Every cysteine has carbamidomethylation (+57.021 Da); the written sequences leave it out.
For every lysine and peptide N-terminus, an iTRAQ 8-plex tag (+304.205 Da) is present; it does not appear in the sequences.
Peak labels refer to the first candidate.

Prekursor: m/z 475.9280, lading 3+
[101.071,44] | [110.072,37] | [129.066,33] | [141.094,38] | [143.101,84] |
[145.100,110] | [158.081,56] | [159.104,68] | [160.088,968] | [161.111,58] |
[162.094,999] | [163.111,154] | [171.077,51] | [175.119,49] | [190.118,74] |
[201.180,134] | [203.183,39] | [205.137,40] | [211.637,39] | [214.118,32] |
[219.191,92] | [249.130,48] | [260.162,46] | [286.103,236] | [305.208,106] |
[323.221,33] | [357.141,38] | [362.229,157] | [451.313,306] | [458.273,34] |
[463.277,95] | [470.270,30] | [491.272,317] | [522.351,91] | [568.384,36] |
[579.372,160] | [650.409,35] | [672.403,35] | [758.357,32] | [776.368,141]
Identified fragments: y1 = 451.313, y2 = 522.351, y3 = 579.372, y4 = 650.409, b1 = 362.229, b2 = 491.272, b5 = 776.368, b5-H2O = 758.357, a2 = 463.277, internal P(ox)GD = 286.103, cleaved tag = 305.208
Proposed peptide: GEP(ox)GDAGAK
Posterior probability: 70%
Next best: other (confidence 30%)

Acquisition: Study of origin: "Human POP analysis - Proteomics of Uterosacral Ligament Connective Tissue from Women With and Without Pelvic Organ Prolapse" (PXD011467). This one is from Homo sapiens. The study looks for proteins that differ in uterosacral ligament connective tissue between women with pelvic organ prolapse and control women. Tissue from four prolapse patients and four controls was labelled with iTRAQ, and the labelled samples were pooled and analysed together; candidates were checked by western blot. Sample details: material: uterosacral ligament connective tissue. Digestion was done with trypsin. Instrument for these spectra: Q Exactive.